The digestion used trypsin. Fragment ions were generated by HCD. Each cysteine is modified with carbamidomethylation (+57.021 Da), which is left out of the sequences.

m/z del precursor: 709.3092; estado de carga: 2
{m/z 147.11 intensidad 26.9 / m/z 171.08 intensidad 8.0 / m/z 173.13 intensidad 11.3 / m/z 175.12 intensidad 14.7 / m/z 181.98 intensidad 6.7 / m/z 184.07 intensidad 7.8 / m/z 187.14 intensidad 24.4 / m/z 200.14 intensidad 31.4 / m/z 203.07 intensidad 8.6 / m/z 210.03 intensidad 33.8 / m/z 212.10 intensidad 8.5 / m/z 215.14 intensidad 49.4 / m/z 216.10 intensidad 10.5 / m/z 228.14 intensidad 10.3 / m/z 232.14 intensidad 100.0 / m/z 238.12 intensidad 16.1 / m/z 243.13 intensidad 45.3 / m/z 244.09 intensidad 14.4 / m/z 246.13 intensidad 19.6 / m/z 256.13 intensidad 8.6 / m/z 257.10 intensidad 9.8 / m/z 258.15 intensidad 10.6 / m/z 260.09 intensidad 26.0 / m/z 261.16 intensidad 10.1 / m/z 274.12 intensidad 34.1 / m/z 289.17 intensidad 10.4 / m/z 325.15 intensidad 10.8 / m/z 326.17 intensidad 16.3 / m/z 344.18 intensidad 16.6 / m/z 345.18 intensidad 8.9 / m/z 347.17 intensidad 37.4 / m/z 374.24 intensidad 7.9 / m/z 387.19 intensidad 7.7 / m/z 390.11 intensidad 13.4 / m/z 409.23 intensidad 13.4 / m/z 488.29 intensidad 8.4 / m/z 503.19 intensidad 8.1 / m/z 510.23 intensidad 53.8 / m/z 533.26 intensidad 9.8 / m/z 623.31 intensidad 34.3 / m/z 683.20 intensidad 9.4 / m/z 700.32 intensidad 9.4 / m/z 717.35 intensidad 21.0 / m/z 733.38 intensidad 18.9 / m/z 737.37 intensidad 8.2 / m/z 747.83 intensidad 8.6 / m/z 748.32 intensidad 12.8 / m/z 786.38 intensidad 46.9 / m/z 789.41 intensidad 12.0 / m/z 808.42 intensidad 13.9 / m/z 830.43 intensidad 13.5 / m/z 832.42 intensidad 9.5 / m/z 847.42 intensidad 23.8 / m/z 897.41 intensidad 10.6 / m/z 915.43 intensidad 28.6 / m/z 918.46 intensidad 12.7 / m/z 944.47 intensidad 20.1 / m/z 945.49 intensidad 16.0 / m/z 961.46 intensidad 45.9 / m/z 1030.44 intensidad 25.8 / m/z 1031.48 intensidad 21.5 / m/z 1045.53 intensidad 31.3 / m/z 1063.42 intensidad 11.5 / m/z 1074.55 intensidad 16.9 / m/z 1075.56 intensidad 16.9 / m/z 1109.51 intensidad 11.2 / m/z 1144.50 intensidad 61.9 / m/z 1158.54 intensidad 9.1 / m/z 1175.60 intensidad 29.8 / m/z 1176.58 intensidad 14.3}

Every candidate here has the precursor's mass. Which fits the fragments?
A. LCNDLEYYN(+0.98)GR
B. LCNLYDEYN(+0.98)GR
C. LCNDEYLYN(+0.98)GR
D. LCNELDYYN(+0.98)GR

Which one? C, LCNDEYLYN(+0.98)GR.

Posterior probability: 0.99
Fragment assignments: 175.12 is y1; 232.14 is y2; 246.13 is a2; 274.12 is b2; 347.17 is y3; 503.19 is b4; 510.23 is y4; 623.31 is y5; 786.38 is y6; 897.41 is y7-H2O; 915.43 is y7; 1030.44 is y8; 1144.50 is y9